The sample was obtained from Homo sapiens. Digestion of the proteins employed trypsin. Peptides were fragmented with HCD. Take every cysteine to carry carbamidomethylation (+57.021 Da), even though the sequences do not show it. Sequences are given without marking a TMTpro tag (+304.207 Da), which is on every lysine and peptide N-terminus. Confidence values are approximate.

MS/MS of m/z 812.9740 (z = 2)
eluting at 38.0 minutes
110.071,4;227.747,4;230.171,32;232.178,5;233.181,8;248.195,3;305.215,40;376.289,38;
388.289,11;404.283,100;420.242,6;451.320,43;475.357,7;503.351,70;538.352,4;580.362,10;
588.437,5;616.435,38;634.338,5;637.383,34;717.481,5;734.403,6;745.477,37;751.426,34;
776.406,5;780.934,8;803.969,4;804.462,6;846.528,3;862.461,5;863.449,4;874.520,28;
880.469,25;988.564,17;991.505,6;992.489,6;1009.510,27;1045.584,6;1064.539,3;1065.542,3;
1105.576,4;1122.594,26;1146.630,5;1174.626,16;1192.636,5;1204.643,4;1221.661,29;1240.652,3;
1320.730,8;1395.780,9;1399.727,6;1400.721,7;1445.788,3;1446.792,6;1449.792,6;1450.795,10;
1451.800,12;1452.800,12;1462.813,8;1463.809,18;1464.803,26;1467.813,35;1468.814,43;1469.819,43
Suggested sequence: VVLEENGEK 0.99
Calculated monoisotopic mass: 1623.9329 Da | Error: +0.3 ppm | Neutral mass: 1623.933 Da | Residues the ladder does not order: none
Peak labels:
- 451.320: y1 +K
- 580.362: y2 +E
- 637.383: y3 +G
- 751.426: y4 +N
- 880.469: y5 +E
- 1009.510: y6 +E
- 1122.594: y7 +L
- 1221.661: y8 +V
- 404.283: b1 +V
- 503.351: b2 +V
- 616.435: b3 +L
- 745.477: b4 +E
- 874.520: b5 +E
- 988.564: b6 +N
- 1045.584: b7 +G
- 1174.626: b8 +E
- 734.403: y4-NH3
- 862.461: y5-H2O
- 863.449: y5-NH3
- 991.505: y6-H2O
- 992.489: y6-NH3
- 1105.576: y7-NH3
- 1204.643: y8-NH3
- 376.289: a1
- 475.357: a2
- 588.437: a3
- 717.481: a4
- 846.528: a5
- 1146.630: a8
- 803.969: precursor-H2O^2
- 804.462: precursor-NH3^2
- 305.215: cleaved tag